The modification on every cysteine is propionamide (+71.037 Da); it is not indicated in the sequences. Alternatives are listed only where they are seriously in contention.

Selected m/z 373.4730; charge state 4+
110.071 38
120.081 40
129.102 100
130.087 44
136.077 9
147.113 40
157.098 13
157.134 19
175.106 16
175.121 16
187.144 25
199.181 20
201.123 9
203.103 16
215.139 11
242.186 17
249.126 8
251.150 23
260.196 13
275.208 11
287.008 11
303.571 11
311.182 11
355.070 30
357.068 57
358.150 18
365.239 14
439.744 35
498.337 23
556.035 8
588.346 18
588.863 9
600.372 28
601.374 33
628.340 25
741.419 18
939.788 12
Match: TTLALLHLSSGHLK
Confidence in the match: 99%
Other possibilities: -
Elemental formula: C67H115N19O19
Calculated mass: 1489.8617 Da
Precursor mass error: +0.8 ppm
Intensity explained: 45%
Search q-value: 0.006
Order taken from the database: A4-L6, S9-H12
Peaks accounted for: 110.071 -> immonium H | 129.102 -> y1-H2O | 130.087 -> y1-NH3 | 147.113 -> y1 | 175.106 -> a2 | 203.103 -> b2 | 242.186 -> y2-H2O | 260.196 -> y2 | 439.744 -> y8²⁺ | 588.346 -> y11²⁺ | 628.340 -> y6 | 741.419 -> y7

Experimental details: Biological source: Bos taurus. Conditions of this sample: strain: German Holstein; material: kidney cortex and medulla; medium: total mixed ration, 15% crude protein. Enzymatic digestion was performed using trypsin. The mass spectrometer used for acquisition was Q Exactive HF.